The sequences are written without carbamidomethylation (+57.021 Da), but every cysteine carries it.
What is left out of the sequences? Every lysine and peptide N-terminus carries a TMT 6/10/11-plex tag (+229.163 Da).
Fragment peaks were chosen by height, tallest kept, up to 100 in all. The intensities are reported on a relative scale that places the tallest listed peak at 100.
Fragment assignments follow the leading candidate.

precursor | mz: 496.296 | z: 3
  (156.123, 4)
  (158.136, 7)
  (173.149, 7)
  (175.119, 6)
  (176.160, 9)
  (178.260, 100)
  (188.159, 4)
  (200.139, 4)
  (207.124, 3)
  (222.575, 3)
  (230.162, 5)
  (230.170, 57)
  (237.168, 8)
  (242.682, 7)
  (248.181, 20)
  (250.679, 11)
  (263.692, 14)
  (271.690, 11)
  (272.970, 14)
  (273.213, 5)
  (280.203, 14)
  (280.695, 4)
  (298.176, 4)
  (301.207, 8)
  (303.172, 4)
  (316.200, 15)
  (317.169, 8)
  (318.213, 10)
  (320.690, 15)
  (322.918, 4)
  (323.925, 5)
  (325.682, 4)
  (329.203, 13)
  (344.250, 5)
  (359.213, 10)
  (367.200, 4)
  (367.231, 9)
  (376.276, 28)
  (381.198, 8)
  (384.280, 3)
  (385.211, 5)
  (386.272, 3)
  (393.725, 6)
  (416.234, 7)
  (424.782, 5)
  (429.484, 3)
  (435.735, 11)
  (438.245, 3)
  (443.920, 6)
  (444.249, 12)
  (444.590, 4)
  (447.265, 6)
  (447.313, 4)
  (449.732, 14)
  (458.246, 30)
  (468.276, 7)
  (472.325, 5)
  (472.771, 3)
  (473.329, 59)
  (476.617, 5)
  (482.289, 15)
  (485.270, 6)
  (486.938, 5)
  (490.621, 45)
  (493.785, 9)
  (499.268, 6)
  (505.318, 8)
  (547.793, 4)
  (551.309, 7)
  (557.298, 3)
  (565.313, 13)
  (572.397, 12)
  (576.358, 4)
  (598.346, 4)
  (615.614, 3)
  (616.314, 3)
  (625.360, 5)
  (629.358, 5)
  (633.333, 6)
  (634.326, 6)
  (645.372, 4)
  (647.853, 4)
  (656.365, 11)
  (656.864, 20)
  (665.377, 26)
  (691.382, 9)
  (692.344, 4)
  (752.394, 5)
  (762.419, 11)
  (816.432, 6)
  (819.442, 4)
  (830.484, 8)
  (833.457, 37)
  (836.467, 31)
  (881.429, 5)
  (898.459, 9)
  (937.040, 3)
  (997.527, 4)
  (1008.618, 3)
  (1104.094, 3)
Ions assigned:
376.28	y1 +K
473.33	y2 +P
237.17	y2++
572.40	y3 +V
830.48	y5 +EE
551.31	y7++ +RD
386.27	b1 +R
271.69	b2++ +R
329.20	b3++ +D
393.73	b4++ +E
458.25	b5++ +E
320.69	b3-NH3++
385.21	b4-NH3++
898.46	b5-NH3
449.73	b5-NH3++
997.53	b6-NH3
499.27	b6-NH3++
547.79	b7-NH3++
490.62	prec-NH3+++
230.17	cleaved tag
Top candidate: RRDEEVPK
Certainty: 0.99
Molecular formula: C58[13C]8H113N17[15N]2O19
Intensity explained: 33%
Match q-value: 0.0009
Measured neutral mass: 1485.866 Da

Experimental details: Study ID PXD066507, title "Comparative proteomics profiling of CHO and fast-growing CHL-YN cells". Sample: Cricetulus griseus. Protease used: trypsin. Instrument: Orbitrap Fusion Lumos, HCD.